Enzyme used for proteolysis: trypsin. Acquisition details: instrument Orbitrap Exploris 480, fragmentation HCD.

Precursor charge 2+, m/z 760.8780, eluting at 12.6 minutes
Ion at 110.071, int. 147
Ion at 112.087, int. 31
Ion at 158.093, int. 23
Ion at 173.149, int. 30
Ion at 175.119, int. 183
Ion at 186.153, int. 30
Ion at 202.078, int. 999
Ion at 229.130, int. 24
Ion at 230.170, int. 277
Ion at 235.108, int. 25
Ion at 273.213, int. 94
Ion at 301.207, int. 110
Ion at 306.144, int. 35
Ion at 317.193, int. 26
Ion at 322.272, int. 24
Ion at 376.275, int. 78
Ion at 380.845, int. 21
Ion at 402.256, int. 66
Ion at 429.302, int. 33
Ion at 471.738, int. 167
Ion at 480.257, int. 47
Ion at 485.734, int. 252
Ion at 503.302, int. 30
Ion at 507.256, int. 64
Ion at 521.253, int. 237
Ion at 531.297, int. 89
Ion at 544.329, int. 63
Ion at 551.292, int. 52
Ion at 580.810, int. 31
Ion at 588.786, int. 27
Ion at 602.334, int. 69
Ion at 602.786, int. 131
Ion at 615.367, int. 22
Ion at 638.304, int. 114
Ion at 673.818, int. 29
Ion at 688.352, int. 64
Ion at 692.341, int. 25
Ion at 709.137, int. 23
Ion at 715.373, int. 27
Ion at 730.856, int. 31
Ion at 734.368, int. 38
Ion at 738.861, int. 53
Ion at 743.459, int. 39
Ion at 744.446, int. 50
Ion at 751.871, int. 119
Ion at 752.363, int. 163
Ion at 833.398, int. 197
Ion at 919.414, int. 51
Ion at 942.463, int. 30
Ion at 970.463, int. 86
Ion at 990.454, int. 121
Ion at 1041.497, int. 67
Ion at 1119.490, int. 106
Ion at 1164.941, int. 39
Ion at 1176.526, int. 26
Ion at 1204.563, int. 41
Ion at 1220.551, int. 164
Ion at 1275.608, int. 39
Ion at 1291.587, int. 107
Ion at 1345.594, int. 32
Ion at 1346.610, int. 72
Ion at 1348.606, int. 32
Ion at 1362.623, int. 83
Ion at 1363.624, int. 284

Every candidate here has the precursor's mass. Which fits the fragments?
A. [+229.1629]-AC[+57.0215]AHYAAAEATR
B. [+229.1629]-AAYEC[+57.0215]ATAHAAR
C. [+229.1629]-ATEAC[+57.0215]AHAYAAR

C. Matches (b and y ions) = 5 for A, 10 for B and 23 for C.

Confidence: firm, 99%
Matched peaks: 175.119 [y1]; 317.193 [y3]; 480.257 [y4]; 551.292 [y5]; 688.352 [y6]; 919.414 [y8]; 990.454 [y9]; 1119.490 [y10]; 1220.551 [y11]; 301.207 [b1]; 402.256 [b2]; 531.297 [b3]; 602.334 [b4]; 833.398 [b6]; 970.463 [b7]; 485.734 [b7²⁺]; 1041.497 [b8]; 521.253 [b8²⁺]; 1204.563 [b9]; 602.786 [b9²⁺]; 1275.608 [b10]; 638.304 [b10²⁺]; 673.818 [b11²⁺]; 158.093 [y1-NH3]; 229.130 [y2-NH3]; 273.213 [a1]; 503.302 [a3]; 942.463 [a7]; 751.871 [precursor-H2O²⁺]; 752.363 [precursor-NH3²⁺]; 235.108 [int AY]; 306.144 [int AYA]; 110.071 [immonium H]; 112.087 [immonium R-NH3]; 230.170 [tag ion]